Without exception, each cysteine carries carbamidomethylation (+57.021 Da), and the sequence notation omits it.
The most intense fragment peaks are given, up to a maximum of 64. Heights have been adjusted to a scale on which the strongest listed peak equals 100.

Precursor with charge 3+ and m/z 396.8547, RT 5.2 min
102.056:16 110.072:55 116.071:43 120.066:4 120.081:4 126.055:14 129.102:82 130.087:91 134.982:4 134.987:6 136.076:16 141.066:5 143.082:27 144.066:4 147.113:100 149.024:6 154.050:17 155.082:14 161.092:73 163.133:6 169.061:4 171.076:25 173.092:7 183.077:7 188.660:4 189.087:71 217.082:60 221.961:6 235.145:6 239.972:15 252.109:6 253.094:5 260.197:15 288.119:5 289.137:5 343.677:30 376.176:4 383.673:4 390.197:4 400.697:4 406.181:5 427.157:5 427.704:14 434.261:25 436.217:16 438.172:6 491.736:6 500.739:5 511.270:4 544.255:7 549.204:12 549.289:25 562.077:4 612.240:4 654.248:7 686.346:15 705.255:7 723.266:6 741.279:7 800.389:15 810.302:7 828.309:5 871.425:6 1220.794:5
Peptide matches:
  TSEANHDSSLK	0.99
Mods: none
Formula: C47H77N15O21
Theoretical neutral mass: 1187.5418 Da
Explained intensity: 72%
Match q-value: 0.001
Protein: Carbonic anhydrase 1 (Ca1, P13634)
Taxon: Mus musculus
Measured neutral mass: 1187.542 Da
Stretches of unproven order: none
Peak assignments: {"102.056": "imm E", "110.072": "imm H", "129.102": "y1-H2O", "130.087": "y1-NH3", "147.113": "y1", "161.092": "a2", "171.076": "b2-H2O", "189.087": "b2", "217.082": "SE internal", "252.109": "NH internal", "253.094": "HD internal", "260.197": "y2", "288.119": "SEA internal", "343.677": "y6²⁺", "400.697": "y7²⁺", "427.157": "HDSS internal", "427.704": "y8-NH3²⁺", "434.261": "y4", "436.217": "y8²⁺", "438.172": "ANHD internal", "491.736": "y9-H2O²⁺", "500.739": "y9²⁺", "544.255": "y10²⁺", "549.289": "y5", "686.346": "y6", "800.389": "y7", "871.425": "y8"}

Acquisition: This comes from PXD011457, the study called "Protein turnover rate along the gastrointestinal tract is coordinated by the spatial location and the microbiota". The specimen is from Mus musculus. The sample: fraction: SAX fraction pH 3. Protease: trypsin. MS/MS fragmentation: HCD.